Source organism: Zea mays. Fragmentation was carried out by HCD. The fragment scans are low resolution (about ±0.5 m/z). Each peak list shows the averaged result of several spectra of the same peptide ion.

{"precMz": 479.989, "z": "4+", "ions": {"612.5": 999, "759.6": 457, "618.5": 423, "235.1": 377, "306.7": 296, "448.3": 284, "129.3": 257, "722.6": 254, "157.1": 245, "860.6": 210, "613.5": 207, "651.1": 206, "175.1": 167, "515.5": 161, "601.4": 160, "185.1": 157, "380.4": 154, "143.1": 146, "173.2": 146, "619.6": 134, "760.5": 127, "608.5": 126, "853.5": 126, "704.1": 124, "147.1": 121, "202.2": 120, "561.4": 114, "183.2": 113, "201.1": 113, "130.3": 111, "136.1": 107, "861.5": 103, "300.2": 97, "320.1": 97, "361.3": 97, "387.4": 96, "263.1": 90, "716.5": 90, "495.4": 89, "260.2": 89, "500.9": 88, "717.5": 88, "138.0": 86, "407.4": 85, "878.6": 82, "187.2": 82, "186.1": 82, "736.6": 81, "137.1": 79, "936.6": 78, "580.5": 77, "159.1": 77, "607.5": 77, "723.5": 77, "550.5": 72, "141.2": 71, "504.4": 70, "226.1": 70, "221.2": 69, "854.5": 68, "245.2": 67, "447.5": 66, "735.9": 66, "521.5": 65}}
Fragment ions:
  147.1 y(1)
  157.1 a(2)
  185.1 b(2)
  260.2 y(2)
  300.2 b(3)
  407.4 y(3)
  500.9 y(8)++
  550.5 y(9)++
  601.4 y(5)
  607.5 y(10)++
  651.1 y(11)++
  716.5 y(6)
  735.9 y(13)++
  853.5 y(7)
  854.5 y(7) iso1
Assignment: LADFGLSNVM[Oxidation]HDGHFLK (confidence 99%)
Modified residues: oxidation on M10
Calculated mass: 1915.9251 Da
Matched intensity: 19%
Backbone bonds with an ion: 13 of 16